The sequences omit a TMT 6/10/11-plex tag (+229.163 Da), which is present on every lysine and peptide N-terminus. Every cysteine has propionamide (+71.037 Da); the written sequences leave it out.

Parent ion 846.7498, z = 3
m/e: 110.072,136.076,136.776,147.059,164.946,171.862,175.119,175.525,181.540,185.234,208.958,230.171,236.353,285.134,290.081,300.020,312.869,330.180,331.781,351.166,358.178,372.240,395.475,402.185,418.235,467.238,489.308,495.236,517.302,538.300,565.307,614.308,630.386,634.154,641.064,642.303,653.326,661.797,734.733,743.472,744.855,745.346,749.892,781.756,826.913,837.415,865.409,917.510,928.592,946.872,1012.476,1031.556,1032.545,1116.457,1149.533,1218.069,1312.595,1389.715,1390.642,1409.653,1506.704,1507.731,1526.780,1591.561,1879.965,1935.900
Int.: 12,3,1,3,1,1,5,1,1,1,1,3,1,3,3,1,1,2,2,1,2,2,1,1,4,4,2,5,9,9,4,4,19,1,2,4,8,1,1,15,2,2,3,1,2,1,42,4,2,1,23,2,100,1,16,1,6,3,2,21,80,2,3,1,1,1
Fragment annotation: {"b7": 1032.545, "y12": 1506.704, "y7": 865.409, "y8": 1012.476, "y11": 1409.653, "b4": 630.386, "y9": 1149.533, "b5": 743.472, "imm H": 110.072, "y4": 538.300, "b3": 517.302, "y5": 653.326, "y10": 1312.595, "int PPYH": 495.236, "y1": 175.119, "b6": 917.510, "b2": 418.235, "int PPYHF": 642.303, "b11": 1526.780, "tag ion": 230.171, "imm Y": 136.076, "int CD": 290.081, "int HF": 285.134, "b10": 1389.715, "int PPY": 358.178, "y12-NH3 2+": 745.346, "y12-H2O 2+": 744.855, "a3": 489.308}
Proposed peptide: GMVLLCDPPYHFPDDLSYR
Confidence: almost certain
Mods: only the fixed ones | Molecular formula: C113[13C]4H173N26[15N]O32S2 | Monoisotopic mass: 2537.2286 Da | Precursor error: -0.4 ppm | Explained intensity: 86% | Source protein: Contactin-1 (Cntn1, P12960) | Residues: 153-171 | Protein's organism: Mus musculus | Observed mass: 2537.228 Da | Order taken from the database: G1-M2, P13-D14, L16-Y18

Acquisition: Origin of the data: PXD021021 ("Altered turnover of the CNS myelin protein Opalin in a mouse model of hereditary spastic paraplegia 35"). Taxonomy: Mus musculus. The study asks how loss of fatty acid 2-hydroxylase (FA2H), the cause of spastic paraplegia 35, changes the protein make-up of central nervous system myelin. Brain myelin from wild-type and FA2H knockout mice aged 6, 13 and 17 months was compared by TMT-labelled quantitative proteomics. Experimental condition: material: brain myelin; mixed conditions: wild type and FA2H knockout at 6, 13 and 17 months. enzyme=trypsin. The data come from LTQ Orbitrap Velos. Multiply charged fragments may be listed at their singly charged m/z, since the data were charge-deconvoluted.